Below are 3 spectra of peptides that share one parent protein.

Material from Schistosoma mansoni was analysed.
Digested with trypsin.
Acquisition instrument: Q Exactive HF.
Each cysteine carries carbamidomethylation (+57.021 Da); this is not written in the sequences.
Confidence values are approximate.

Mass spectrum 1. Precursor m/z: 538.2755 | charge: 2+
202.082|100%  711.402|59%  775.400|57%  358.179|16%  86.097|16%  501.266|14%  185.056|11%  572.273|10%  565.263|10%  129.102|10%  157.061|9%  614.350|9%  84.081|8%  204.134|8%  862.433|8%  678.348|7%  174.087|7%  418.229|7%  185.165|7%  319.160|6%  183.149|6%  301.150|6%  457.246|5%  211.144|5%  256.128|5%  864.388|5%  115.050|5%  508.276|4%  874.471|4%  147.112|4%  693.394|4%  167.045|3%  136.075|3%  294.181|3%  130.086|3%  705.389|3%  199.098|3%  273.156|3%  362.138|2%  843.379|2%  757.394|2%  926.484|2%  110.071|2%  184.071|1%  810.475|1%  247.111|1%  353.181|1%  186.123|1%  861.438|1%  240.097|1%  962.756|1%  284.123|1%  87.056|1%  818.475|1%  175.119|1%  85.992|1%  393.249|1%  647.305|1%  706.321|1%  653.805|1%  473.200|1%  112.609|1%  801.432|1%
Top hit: SNVPIM[Oxidation]VDGK
ID confidence: 0.99
Alternative assignments: nothing close
Ion assignments: b2 (202.082); y7-CH4SO (711.402); y7 (775.400); int PIM[Oxidation] (358.179); imm L/I (86.097); y5-CH4SO (501.266); b2-NH3 (185.056); int PIM[Oxidation]VD (572.273); y5 (565.263); y1-H2O (129.102); y6-CH4SO (614.350); imm K-NH3 (84.081); y2 (204.134); y6 (678.348); a2 (174.087); y4 (418.229); y3 (319.160); int PI-CO (183.149); b3 (301.150); int VPIM[Oxidation] (457.246); int PI (211.144); y8 (874.471); y1 (147.112); b7-CH4SO (693.394); y1-NH3 (130.086); a3 (273.156); int M[Oxidation]VD (362.138); b7 (757.394); b2-H2O (184.071); y8-CH4SO (810.475); int M[Oxidation]V (247.111); y2-H2O (186.123); b3-NH3 (284.123); imm N (87.056)

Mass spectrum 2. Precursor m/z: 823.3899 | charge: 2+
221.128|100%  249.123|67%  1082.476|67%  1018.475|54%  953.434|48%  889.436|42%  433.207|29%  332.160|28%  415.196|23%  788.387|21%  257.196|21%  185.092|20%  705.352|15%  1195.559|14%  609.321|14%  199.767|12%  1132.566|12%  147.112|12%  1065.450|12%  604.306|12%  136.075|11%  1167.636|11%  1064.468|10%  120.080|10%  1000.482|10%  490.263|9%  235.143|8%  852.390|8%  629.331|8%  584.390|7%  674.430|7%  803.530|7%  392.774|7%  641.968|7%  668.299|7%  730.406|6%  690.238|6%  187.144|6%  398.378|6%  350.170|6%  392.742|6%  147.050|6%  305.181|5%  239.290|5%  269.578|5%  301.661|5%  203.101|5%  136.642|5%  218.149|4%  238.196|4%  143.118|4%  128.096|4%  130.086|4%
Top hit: TFTTIETM[Oxidation]TNANSAK
ID confidence: 0.99
Alternative assignments: nothing close
Ion assignments: a2 (221.128); b2 (249.123); y10 (1082.476); y10-CH4SO (1018.475); y9 (953.434); y9-CH4SO (889.436); b4-H2O (433.207); b3-H2O (332.160); y8-CH4SO (788.387); int TT-H2O (185.092); y7 (705.352); y11 (1195.559); y1 (147.112); y10-NH3 (1065.450); y6 (604.306); y10-H2O (1064.468); imm F (120.080); y5 (490.263); y8 (852.390); b3 (350.170); y3 (305.181); int TT (203.101); y2 (218.149); y1-NH3 (130.086)

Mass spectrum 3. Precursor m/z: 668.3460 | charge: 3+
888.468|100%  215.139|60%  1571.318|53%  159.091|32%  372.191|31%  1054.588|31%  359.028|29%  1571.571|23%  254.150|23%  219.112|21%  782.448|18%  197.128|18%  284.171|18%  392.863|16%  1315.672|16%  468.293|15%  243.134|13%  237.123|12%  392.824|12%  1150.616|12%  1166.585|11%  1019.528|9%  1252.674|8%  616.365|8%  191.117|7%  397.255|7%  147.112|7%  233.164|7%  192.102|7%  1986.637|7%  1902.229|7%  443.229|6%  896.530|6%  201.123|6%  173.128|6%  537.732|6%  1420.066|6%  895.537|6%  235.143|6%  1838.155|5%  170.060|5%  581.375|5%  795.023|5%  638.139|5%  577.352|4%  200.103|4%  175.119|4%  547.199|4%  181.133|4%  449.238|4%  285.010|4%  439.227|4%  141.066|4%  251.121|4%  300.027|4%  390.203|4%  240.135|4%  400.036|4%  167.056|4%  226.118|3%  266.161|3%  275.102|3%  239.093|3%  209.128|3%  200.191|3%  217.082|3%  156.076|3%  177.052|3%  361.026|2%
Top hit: ELFAAGVTGDM[Oxidation]LNSLALHK
ID confidence: 0.99
Alternative assignments: nothing close
Ion assignments: a2 (215.139); b3-H2O (372.191); y7 (782.448); y2 (284.171); y12 (1315.672); y4 (468.293); b2 (243.134); y11-CH4SO (1150.616); y3 (397.255); y1 (147.112); b4-H2O (443.229); y8 (895.537); y5 (581.375); int AAG (200.103); b3 (390.203); y2-H2O (266.161)

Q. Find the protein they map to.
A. Glucose-6-phosphate isomerase (G4VPH5).

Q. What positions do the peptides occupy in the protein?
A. SNVPIMVDGK (99-108), TFTTIETMTNANSAK (203-217), ELFAAGVTGDMLNSLALHK (439-457).

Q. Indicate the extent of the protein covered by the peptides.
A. 8% of the sequence (44 out of 545 residues).